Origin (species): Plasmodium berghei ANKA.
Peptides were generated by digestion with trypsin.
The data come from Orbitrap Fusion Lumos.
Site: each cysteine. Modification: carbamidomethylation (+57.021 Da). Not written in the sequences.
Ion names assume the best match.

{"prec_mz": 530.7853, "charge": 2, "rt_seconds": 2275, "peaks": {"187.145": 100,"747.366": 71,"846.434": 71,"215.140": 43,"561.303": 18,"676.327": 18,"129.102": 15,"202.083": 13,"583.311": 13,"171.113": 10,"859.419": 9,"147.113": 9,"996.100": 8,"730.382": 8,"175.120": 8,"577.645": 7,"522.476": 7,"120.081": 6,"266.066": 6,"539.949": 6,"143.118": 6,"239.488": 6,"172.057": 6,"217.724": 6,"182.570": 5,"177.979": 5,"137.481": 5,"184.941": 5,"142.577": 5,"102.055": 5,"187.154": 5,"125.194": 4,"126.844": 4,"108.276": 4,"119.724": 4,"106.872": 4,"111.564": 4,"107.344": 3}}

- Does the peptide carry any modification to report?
  Negative.

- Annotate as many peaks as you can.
  y1 at 175.120, y5 at 561.303, y6 at 676.327, y7 at 747.366, y8 at 846.434, b2 at 215.140, a2 at 187.145, internal-VA-CO at 143.118, internal-VA at 171.113, imm E at 102.055

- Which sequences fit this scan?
  TLVADESVAR
How sure: near certain, 99%
Next best: none close

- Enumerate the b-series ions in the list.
  b2.

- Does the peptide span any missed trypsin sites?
  No, none.

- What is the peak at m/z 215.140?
  m/z 215.140: b2, the first 2 residues (TL), charge 1+.

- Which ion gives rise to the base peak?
  That's a2 at m/z 187.145, in other words the first 2 residues (TL), charge 1+, minus CO.